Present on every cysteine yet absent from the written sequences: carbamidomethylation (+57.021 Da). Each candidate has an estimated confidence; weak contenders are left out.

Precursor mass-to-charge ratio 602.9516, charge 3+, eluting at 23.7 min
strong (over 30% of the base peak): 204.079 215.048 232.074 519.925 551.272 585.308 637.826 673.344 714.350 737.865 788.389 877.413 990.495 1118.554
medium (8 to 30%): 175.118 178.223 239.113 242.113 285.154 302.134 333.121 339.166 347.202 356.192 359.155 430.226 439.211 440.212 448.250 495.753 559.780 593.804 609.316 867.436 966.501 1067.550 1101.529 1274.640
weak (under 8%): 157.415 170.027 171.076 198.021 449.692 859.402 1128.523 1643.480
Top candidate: ACTEAGVQIYEHTTAR
Match confidence: high, 99%
Molecular formula: C75H119N23O27S
Bond coverage: 13 of 15
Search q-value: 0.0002
Observed mass: 1805.833 Da
Stretches of unproven order: A1-C2, T14-A15
Assigned peaks: 175.118 y1, 347.202 y3, 448.250 y4, 585.308 y5, 714.350 y6, 877.413 y7, 439.211 y7 2+, 990.495 y8, 495.753 y8 2+, 1118.554 y9, 559.780 y9 2+, 609.316 y10 2+, 1274.640 y11, 637.826 y11 2+, 673.344 y12 2+, 737.865 y13 2+, 788.389 y14 2+, 232.074 b2, 333.121 b3, 859.402 y7-H2O, 1101.529 y9-NH3, 551.272 y9-NH3 2+, 204.079 a2, 239.113 int(HT), 285.154 int(GVQ), 302.134 int(TEA), 356.192 int(AGVQ), 359.155 int(TEAG)

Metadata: Derived from Mycolicibacterium smegmatis. Proteins were digested with trypsin. Instrument: Orbitrap Fusion Lumos, HCD.